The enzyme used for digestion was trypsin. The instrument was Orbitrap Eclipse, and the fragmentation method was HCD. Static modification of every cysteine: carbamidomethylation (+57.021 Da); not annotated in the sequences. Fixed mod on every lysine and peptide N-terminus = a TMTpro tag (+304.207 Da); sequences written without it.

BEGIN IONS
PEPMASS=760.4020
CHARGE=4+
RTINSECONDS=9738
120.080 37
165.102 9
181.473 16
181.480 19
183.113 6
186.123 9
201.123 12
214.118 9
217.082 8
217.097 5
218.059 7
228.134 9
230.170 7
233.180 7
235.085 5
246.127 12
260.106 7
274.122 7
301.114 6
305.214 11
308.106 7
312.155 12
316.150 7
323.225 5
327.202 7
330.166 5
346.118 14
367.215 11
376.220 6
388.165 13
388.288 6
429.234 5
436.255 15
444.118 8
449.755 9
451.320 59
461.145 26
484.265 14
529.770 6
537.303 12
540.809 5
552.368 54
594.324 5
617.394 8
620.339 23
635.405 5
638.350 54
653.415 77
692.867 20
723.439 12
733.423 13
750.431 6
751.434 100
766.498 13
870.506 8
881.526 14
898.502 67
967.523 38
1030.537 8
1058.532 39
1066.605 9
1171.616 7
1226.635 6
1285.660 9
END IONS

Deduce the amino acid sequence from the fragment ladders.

Converting the precursor at m/z 760.4020 (4+) to neutral mass gives 3037.579 Da.

y series, read from the C-terminus, beginning at water plus a proton (19.018):
y1 451.320: +432.302 = K(+304.21)
y2 552.368: +101.048 = T
y3 653.415: +101.047 = T
y4 766.498: +113.083 = L/I
y5 881.526: +115.028 = D
y7 1066.605: +185.079 = a gap that fits A + N, or G + Q (order open)
y8 1226.635: +160.030 = C(+57.02)
Gap from the last y ion to MH+: 1811.95 = a stretch that the mass alone does not identify

b series, N-terminal end first, starting from the mass of a proton (1.007):
b1 436.255: +435.248 = M with the terminal +304.21
b2 537.303: +101.048 = T
b3 638.350: +101.047 = T
b4 751.434: +113.084 = L/I
b5 898.502: +147.068 = F
b6 1058.532: +160.030 = C(+57.02)
b7 1171.616: +113.084 = L/I
b8 1285.660: +114.044 = N

Across the two ladders, b 1285.660 to the complement of y 1226.635: 527.30 = a stretch that the mass alone does not identify

These singly charged ions give only part of the sequence: MTTLFCLN<527.30>C<185.079>DLTTK. Any L could be I.

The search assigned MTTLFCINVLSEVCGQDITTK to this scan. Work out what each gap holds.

- VLSEV: calculated 527.296, observed 527.30
- GQ: calculated 185.080, observed 185.079
Calculated mass 3037.578 Da; observed 3037.579 Da.

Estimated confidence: near certain, 99%
Peak assignments: 451.32: y1; 552.37: y2; 653.42: y3; 766.50: y4; 881.53: y5; 1066.61: y7; 1226.64: y8; 436.26: b1; 537.30: b2; 638.35: b3; 751.43: b4; 898.50: b5; 1058.53: b6; 1171.62: b7; 1285.66: b8; 635.41: y3-H2O; 620.34: b3-H2O; 733.42: b4-H2O; 723.44: a4; 870.51: a5; 1030.54: a6; 183.11: int(LS-H2O); 186.12: int(NV-CO); 201.12: int(LS); 214.12: int(NV); 217.08: int(SE); 218.06: int(CG); 228.13: int(IN); 246.13: int(CI-CO); 260.11: int(VC); 274.12: int(CI); 301.11: int(GQD); 308.11: int(FC); 312.16: int(LSE-H2O); 316.15: int(SEV); 327.20: int(INV); 330.17: int(LSE); 346.12: int(CGQ); 388.17: int(CIN); 429.23: int(VLSE); 461.15: int(CGQD); 120.08: F immonium; 305.21: tag ion